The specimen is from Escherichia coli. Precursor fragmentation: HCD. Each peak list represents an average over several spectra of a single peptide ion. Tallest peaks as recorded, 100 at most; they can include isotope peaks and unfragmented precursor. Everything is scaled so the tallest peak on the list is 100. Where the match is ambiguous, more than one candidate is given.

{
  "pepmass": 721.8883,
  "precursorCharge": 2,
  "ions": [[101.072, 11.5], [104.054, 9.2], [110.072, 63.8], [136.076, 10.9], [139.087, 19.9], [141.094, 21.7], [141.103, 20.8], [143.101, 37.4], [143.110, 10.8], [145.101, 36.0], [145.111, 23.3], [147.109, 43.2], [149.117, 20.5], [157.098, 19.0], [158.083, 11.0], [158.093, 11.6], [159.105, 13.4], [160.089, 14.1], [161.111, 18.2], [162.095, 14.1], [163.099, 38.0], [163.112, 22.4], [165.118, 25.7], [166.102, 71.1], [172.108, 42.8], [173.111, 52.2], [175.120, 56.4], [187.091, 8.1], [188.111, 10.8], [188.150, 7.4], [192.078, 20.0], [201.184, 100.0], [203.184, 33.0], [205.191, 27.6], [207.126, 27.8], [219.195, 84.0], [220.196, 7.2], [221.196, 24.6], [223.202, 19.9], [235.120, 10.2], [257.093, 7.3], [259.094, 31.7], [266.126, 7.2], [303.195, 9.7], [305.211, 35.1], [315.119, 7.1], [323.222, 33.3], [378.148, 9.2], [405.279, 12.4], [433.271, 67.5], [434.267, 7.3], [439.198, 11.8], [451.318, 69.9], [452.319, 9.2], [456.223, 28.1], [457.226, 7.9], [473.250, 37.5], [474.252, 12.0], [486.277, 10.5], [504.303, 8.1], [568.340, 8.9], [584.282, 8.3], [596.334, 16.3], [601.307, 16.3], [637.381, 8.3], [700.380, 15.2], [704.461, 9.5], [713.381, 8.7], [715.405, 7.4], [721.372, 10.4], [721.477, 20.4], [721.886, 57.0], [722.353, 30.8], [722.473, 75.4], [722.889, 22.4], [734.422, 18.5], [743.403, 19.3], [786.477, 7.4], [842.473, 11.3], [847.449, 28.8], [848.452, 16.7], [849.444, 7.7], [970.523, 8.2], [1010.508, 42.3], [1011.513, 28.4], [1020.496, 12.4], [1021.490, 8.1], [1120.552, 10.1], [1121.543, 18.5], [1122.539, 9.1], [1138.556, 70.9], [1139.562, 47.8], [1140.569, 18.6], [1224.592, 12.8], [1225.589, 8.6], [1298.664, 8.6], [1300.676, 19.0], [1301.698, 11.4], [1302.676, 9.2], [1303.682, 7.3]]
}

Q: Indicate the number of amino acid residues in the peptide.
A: 9 residues in total.

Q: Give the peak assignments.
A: 101.07 is Q immonium; 136.08 is Y immonium; 158.09 is y1-NH3; 175.12 is y1; 305.21 is tag ion; 405.28 is a1; 433.27 is b1; 434.27 is b1 isotope; 456.22 is y4-NH3; 457.23 is y4-NH3 isotope; 473.25 is y4; 474.25 is y4 isotope; 568.34 is a2; 584.28 is y5-NH3; 596.33 is b2; 601.31 is y5; 700.38 is y6; 713.38 is parent-NH3²⁺; 715.41 is a3; 721.89 is parent²⁺; 743.40 is b3; 842.47 is b4; 847.45 is y7; 848.45 is y7 isotope; 849.44 is y7 2nd isotope; 970.52 is b5; 1010.51 is y8; 1011.51 is y8 isotope

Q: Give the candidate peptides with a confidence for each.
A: (itraq8)-QYFVQPSNR [very strong, 99%]

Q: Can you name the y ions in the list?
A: y1, y4, y5, y6, y7 and y8.